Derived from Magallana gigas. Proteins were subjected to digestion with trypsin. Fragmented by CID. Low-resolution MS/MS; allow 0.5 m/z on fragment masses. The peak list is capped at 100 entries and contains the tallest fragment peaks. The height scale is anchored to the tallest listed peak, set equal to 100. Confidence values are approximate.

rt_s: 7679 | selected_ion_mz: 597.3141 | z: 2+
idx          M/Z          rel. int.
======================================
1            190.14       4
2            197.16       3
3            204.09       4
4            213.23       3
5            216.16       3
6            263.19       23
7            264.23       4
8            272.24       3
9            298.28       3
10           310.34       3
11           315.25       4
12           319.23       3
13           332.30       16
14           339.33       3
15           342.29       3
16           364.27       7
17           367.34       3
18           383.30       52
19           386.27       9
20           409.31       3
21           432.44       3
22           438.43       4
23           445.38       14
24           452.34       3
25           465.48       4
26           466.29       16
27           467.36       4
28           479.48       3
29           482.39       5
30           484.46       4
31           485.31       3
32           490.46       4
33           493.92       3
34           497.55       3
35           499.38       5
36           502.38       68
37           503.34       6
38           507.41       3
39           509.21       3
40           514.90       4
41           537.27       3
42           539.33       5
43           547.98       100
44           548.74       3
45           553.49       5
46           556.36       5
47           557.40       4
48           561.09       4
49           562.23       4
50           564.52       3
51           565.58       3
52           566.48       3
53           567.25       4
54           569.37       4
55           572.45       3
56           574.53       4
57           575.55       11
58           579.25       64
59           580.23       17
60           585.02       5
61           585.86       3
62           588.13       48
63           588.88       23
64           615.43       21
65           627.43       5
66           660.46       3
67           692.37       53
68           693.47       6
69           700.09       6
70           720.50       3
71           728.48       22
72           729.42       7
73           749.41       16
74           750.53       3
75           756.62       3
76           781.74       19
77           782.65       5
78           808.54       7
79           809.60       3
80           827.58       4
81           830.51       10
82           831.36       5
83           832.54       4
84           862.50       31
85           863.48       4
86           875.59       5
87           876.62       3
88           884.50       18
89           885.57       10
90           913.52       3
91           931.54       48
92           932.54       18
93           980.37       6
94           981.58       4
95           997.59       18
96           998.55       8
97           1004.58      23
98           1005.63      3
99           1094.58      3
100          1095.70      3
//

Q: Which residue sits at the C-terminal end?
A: Lysine, written K.

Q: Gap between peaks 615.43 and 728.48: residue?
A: Here the gap is 113.05, a match for leucine or isoleucine (L/I) with its residue mass of 113.08.

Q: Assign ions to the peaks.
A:
mz,ion
190.14,b1
204.09,y2
315.25,y3-NH3
319.23,b2
332.30,y3
445.38,y4
466.29,b3
467.36,b3 isotope
502.38,y5
503.34,y5 isotope
579.25,b4
580.23,b4 isotope
588.13,precursor-H2O^2
615.43,y6
692.37,b5
693.47,b5 isotope
728.48,y7
729.42,y7 isotope
749.41,b6
750.53,b6 isotope
862.50,b7
863.48,b7 isotope
875.59,y8
876.62,y8 isotope
1004.58,y9
1005.63,y9 isotope

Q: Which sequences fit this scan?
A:
1) [Acetyl]-M[Oxidation]EFLIGIQGK, 99%

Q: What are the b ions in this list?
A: b1, b2, b3, b4, b5, b6 and b7.

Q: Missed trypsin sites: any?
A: No missed cleavages.

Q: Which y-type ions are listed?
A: y2, y3, y4, y5, y6, y7, y8 and y9.

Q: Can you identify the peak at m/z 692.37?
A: m/z 692.37, ion b5, the first 5 residues (MEFLI), charge 1+.